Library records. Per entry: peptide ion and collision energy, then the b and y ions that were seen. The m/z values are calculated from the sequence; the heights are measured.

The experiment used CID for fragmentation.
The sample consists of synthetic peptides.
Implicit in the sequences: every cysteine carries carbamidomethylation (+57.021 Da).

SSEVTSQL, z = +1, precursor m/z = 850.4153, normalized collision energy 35
• 260.160 , 30 y2
• 304.114 , 30 b3
• 347.193 , 60 y3
• 403.182 , 120 b4
• 448.240 , 320 y4
• 504.230 , 310 b5
• 547.309 , 160 y5
• 591.262 , 400 b6
• 676.351 , 80 y6
• 719.321 , 999 b7

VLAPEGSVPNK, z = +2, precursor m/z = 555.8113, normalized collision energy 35
• 213.160 , 340 b2
• 284.197 , 340 b3
• 358.208 , 230 y3
• 414.217 , 749 y8++
• 449.735 , 759 y9++
• 457.277 , 30 y4
• 506.277 , 20 y10++
• 510.292 , 20 b5
• 544.309 , 10 y5
• 601.330 , 50 y6
• 654.346 , 20 b7
• 730.373 , 20 y7
• 753.414 , 160 b8
• 827.426 , 999 y8
• 898.463 , 460 y9
• 964.510 , 10 b10

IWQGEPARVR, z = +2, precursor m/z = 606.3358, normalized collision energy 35
• 175.119 , 40 y1
• 274.187 , 60 y2
• 300.171 , 260 b2
• 364.214 , 20 y6++
• 392.725 , 30 y7++
• 428.229 , 70 b3
• 430.288 , 20 y3
• 456.754 , 150 y8++
• 485.251 , 30 b4
• 501.326 , 60 y4
• 519.280 , 20 b9++
• 549.794 , 250 y9++
• 598.378 , 999 y5
• 614.293 , 10 b5
• 711.346 , 10 b6
• 727.421 , 20 y6
• 784.442 , 150 y7
• 912.501 , 120 y8
• 938.484 , 80 b8
• 1037.553 , 170 b9

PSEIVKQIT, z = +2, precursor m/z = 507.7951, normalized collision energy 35
• 185.092 , 140 b2
• 233.150 , 100 y2
• 314.135 , 340 b3
• 361.208 , 80 y3
• 391.724 , 220 b7++
• 427.219 , 659 b4
• 448.266 , 999 b8++
• 489.303 , 579 y4
• 526.287 , 959 b5
• 588.372 , 579 y5
• 654.382 , 300 b6
• 701.456 , 300 y6
• 782.441 , 519 b7
• 830.498 , 400 y7
• 895.525 , 599 b8
• 917.530 , 240 y8

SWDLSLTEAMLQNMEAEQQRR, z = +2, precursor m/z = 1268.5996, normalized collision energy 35
• 587.337 , 40 y4
• 589.262 , 30 b5
• 702.346 , 20 b6
• 767.367 , 10 y12++
• 787.417 , 70 y6
• 803.393 , 150 b7
• 917.930 , 20 y15++
• 974.472 , 30 y16++
• 1003.473 , 20 b9
• 1017.988 , 50 y17++
• 1047.500 , 20 y8
• 1074.530 , 999 y18++
• 1132.044 , 40 y19++
• 1134.514 , 10 b10
• 1161.543 , 30 y9
• 1225.084 , 60 y20++
• 1247.598 , 40 b11

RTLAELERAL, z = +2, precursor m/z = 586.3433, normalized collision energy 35
• 203.139 , 30 y2
• 301.187 , 20 y5++
• 342.706 , 200 b6++
• 359.240 , 320 y3
• 371.240 , 30 b3
• 401.227 , 40 y7++
• 407.227 , 20 b7++
• 442.277 , 90 b4
• 485.277 , 999 b8++
• 488.283 , 40 y4
• 508.293 , 40 y9++
• 520.796 , 320 b9++
• 571.320 , 460 b5
• 601.367 , 410 y5
• 684.404 , 240 b6
• 730.409 , 50 y6
• 801.446 , 100 y7
• 813.446 , 509 b7
• 914.531 , 120 y8
• 1015.578 , 310 y9
• 1040.585 , 20 b9